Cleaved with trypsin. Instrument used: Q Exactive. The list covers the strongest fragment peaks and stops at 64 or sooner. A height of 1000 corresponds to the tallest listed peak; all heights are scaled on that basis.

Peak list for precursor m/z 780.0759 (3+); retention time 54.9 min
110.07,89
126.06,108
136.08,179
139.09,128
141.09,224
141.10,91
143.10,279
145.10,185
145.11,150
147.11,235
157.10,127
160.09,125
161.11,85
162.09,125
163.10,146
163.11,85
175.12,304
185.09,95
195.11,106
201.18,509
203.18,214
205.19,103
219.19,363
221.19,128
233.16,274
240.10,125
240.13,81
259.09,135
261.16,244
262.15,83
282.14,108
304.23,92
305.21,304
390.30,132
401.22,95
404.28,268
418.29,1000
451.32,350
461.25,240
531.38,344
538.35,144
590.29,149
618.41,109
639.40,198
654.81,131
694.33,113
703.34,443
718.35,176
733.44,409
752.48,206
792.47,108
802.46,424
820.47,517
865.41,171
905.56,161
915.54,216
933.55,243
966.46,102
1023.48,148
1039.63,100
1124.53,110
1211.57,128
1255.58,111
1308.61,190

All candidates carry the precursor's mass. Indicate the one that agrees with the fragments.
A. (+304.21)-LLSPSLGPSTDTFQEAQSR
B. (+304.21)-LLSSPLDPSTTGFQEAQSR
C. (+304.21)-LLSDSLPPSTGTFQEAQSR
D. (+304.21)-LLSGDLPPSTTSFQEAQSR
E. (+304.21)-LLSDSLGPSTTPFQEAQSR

C - (+304.21)-LLSDSLPPSTGTFQEAQSR. Count the b and y ions that match: 10 for A, 14 for B, 19 for C, 9 for D and 13 for E.

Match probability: 99%
Explained peaks: {"175.12": "y1+", "262.15": "y2+", "461.25": "y4+", "590.29": "y5+", "718.35": "y6+", "865.41": "y7+", "966.46": "y8+", "1023.48": "y9+", "1124.53": "y10+", "1211.57": "y11+", "1308.61": "y12+", "654.81": "y12++", "703.34": "y13++", "418.29": "b1+", "531.38": "b2+", "618.41": "b3+", "733.44": "b4+", "820.47": "b5+", "933.55": "b6+", "694.33": "y13-H2O++", "802.46": "b5-H2O+", "915.54": "b6-H2O+", "390.30": "a1+", "792.47": "a5+", "905.56": "a6+", "157.10": "int. PS-CO", "185.09": "int. PS", "195.11": "int. PP", "282.14": "int. PPS"}